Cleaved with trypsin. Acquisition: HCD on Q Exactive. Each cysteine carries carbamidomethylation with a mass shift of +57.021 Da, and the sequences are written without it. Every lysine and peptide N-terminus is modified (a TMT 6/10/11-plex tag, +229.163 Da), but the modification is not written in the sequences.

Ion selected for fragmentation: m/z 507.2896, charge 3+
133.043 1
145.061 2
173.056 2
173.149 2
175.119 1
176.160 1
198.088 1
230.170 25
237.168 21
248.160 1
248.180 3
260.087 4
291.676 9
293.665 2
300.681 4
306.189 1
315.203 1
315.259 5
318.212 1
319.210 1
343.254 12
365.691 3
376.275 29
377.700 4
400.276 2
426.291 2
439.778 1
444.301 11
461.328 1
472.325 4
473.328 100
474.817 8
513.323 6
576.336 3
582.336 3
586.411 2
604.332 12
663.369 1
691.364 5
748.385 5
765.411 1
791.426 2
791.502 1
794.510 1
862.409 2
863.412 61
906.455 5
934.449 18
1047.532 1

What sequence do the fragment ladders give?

The precursor's neutral mass is 1518.847 Da, given m/z 507.2896 and charge 3+.

y ions, from the C-terminus, starting at water plus a proton (19.018):
y1 376.275: +357.257 = K(+229.16)
y2 473.328: +97.053 = P
y3 586.411: +113.083 = L/I
Remaining mass between the last y ion and MH+: 933.44 = a gap of unknown composition

From the N-terminus, the b series, with one proton (1.007) as its origin:
b1 343.254: +342.247 = L/I with the terminal +229.16
b2 444.301: +101.047 = T
b3 604.332: +160.031 = C(+57.02)
b4 691.364: +87.032 = S
b5 748.385: +57.021 = G
b6 863.412: +115.027 = D
b7 934.449: +71.037 = A
b8 1047.532: +113.083 = L/I
Subtract the last b ion from the whole peptide (MH+, less water): 454.31 = maybe K(+229.16) + P; order not shown

So the match is ITCSGDALPK, and its mass works out to 1518.848 Da. Note that the steps do not separate L from I.

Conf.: near certain
Fragment ions: y2 (473.33), b6 (863.41), y1 (376.28), whole tag (230.17), y2++ (237.17), b7 (934.45), b1 (343.25), b3 (604.33), b2 (444.30), a1 (315.26), b4 (691.36), b5 (748.39), a7 (906.46), internal SGD (260.09), a3 (576.34), b2-H2O (426.29), internal SG (145.06), internal GD (173.06), y3 (586.41), Imm-C(cam) (133.04), a4 (663.37), b8 (1047.53)